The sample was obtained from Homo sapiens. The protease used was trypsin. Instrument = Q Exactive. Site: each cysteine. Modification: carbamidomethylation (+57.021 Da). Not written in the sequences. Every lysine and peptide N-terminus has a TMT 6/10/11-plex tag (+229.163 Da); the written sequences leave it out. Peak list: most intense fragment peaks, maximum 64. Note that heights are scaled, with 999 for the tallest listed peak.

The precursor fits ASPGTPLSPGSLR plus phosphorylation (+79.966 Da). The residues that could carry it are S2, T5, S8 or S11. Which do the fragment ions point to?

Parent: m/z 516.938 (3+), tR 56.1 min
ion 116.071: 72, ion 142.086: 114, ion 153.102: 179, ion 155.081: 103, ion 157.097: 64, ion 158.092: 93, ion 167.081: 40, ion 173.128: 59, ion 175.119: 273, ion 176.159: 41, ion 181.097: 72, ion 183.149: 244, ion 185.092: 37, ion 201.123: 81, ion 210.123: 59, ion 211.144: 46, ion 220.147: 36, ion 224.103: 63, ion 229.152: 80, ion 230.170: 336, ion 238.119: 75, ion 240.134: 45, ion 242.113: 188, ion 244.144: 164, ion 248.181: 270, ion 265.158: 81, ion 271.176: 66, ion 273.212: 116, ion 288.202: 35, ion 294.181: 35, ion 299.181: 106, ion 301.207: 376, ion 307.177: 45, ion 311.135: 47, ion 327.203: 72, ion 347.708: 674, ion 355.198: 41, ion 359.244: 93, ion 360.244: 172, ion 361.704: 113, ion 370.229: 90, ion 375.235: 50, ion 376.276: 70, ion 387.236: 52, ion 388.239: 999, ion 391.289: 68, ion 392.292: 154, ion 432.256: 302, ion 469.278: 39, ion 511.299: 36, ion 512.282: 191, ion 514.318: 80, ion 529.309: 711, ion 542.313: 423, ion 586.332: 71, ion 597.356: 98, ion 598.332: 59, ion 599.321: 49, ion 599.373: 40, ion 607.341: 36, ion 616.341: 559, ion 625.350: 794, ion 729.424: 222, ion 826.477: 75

The modification is placed on T5, which gives ASPGT(ph)PLSPGSLR. Compatible with b2 at 388.239 and b4 at 542.313: T5. Not compatible: S2. ion(s): y6 at 616.341, y7 at 729.424 and y8 at 826.477 | fits: T5 | does not fit: S8. What is seen for y4 at 432.256, y5 at 529.309 and y6 at 616.341 fits T5 and does not fit S11.

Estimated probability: 0.99
Fragment assignments:
- y1, 175.119
- y2, 288.202
- y3, 375.235
- y4, 432.256
- y5, 529.309
- y5^2, 265.158
- y6, 616.341
- y7, 729.424
- y8, 826.477
- b1, 301.207
- b2, 388.239
- b4, 542.313
- y1-NH3, 158.092
- y2-NH3, 271.176
- y5-H2O, 511.299
- y5-NH3, 512.282
- y6-H2O, 598.332
- b2-H2O, 370.229
- b5-H3PO4, 625.350
- a1, 273.212
- a2, 360.244
- a4, 514.318
- internal-PG, 155.081
- internal-SP-CO, 157.097
- internal-SP-H2O, 167.081
- internal-LS-CO, 173.128
- internal-PL-CO, 183.149
- internal-SP, 185.092
- internal-LS, 201.123
- internal-PL, 211.144
- internal-SPG-H2O, 224.103
- internal-SPG, 242.113
- internal-LSPG, 355.198
- whole tag, 230.170